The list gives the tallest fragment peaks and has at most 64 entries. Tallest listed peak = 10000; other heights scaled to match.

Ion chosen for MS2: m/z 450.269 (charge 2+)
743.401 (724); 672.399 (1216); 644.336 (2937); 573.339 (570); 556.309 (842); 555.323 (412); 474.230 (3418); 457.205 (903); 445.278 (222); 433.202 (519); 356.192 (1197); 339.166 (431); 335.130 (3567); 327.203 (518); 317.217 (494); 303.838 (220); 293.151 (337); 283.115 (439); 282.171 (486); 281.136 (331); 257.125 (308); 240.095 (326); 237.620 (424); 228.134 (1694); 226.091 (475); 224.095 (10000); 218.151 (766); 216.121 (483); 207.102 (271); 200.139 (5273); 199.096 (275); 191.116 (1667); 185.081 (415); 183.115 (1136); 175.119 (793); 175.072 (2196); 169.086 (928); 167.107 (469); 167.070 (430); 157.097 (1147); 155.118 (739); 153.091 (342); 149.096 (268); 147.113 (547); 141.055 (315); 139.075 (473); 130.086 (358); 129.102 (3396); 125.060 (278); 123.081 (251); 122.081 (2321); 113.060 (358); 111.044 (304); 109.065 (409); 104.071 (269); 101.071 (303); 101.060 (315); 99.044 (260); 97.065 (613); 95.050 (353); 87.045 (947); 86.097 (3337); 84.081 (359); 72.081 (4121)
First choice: [+43.0058]-ALVQQGLK
Assignment confidence: likely, 70%
Close rivals: another sequence or form (long shot, 30%)
Fragment ions:
743.401 (724) [?]; 672.399 (1216) [y(6)]; 644.336 (2937) [?]; 573.339 (570) [y(5)]; 556.309 (842) [y(5)-NH3]; 555.323 (412) [?]; 474.230 (3418) [?]; 457.205 (903) [?]; 445.278 (222) [y(4)]; 433.202 (519) [?]; 356.192 (1197) [internal VQQ]; 339.166 (431) [?]; 335.130 (3567) [?]; 327.203 (518) [b(3)]; 317.217 (494) [y(3)]; 303.838 (220) [?]; 293.151 (337) [?]; 283.115 (439) [?]; 282.171 (486) [?]; 281.136 (331) [?]; 257.125 (308) [?]; 240.095 (326) [?]; 237.620 (424) [?]; 228.134 (1694) [b(2)]; 226.091 (475) [?]; 224.095 (10000) [?]; 218.151 (766) [?]; 216.121 (483) [?]; 207.102 (271) [?]; 200.139 (5273) [a(2)]; 199.096 (275) [?]; 191.116 (1667) [?]; 185.081 (415) [?]; 183.115 (1136) [?]; 175.119 (793) [?]; 175.072 (2196) [?]; 169.086 (928) [?]; 167.107 (469) [?]; 167.070 (430) [?]; 157.097 (1147) [?]; 155.118 (739) [?]; 153.091 (342) [?]; 149.096 (268) [?]; 147.113 (547) [y(1)]; 141.055 (315) [?]; 139.075 (473) [?]; 130.086 (358) [y(1)-NH3]; 129.102 (3396) [y(1)-H2O]; 125.060 (278) [?]; 123.081 (251) [?]; 122.081 (2321) [?]; 113.060 (358) [?]; 111.044 (304) [?]; 109.065 (409) [?]; 104.071 (269) [?]; 101.071 (303) [imm Q]; 101.060 (315) [?]; 99.044 (260) [?]; 97.065 (613) [?]; 95.050 (353) [?]; 87.045 (947) [?]; 86.097 (3337) [imm L/I]; 84.081 (359) [imm K-NH3]; 72.081 (4121) [imm V]

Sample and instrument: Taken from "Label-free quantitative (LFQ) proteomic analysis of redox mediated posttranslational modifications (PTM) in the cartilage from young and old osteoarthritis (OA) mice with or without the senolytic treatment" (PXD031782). Species of origin: Mus musculus. Sample details: strain: C57BL/6; material: knee joint cartilage; health: osteoarthritis (anterior cruciate ligament transection). Digestion protease: trypsin. Instrument of acquisition: Q Exactive HF.